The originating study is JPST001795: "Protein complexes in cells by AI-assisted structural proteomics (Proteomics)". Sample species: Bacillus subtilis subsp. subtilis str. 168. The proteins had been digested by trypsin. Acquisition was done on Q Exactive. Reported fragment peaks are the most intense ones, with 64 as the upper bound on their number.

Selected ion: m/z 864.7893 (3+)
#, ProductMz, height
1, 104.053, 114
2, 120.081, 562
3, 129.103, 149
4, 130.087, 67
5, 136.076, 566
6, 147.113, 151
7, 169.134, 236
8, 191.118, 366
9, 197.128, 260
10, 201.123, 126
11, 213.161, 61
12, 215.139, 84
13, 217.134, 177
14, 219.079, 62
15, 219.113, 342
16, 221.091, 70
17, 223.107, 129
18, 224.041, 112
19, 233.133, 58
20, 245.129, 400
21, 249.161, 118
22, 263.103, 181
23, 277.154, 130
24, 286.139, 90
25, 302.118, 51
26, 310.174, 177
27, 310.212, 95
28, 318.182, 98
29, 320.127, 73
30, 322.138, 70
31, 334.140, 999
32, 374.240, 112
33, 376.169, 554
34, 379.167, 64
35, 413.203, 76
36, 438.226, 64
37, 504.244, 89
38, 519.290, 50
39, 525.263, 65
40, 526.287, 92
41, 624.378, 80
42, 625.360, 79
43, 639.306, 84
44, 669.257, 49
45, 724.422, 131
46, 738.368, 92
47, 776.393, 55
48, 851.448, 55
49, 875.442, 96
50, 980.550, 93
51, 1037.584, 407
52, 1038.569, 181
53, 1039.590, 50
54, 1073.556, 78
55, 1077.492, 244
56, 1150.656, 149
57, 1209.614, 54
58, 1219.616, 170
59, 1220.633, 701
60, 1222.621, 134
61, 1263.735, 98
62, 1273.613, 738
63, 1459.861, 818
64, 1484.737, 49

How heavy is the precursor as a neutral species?
The expression (m/z − 1.00728) × 3 evaluates to 2591.346 Da.

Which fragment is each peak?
{"147.11": "y1 +K", "374.24": "y3 +VQ", "624.38": "y5 +HI", "980.55": "y9", "1037.58": "y10 +G", "519.29": "y10(2+)", "1150.66": "y11 +L", "1263.74": "y12 +L", "1459.86": "y14 +PV", "219.11": "b2 +AF", "334.14": "b3 +D", "504.24": "b5 +LG", "129.10": "y1-18", "130.09": "y1-17", "191.12": "a2", "169.13": "int PV-28", "197.13": "int PV", "213.16": "int VL", "217.13": "int FP-28", "219.08": "int SM", "221.09": "int GY", "245.13": "int FP", "263.10": "int FD", "286.14": "int DLG", "302.12": "int TSM-18", "310.21": "int PVL", "320.13": "int TSM", "322.14": "int GYT", "376.17": "int MFP", "104.05": "immonium M", "120.08": "immonium F", "136.08": "immonium Y"}

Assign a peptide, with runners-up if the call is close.
AFDLGYTSMFPVLLGGGELHIVQK
ID confidence: 99%

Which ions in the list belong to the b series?
b2, b3 and b5.

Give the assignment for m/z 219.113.
Peak m/z 219.113 -> b2: the first 2 residues (AF), charge 1+.

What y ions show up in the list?
y1, y3, y5, y9, y10, y11, y12 and y14.

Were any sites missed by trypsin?
There are none.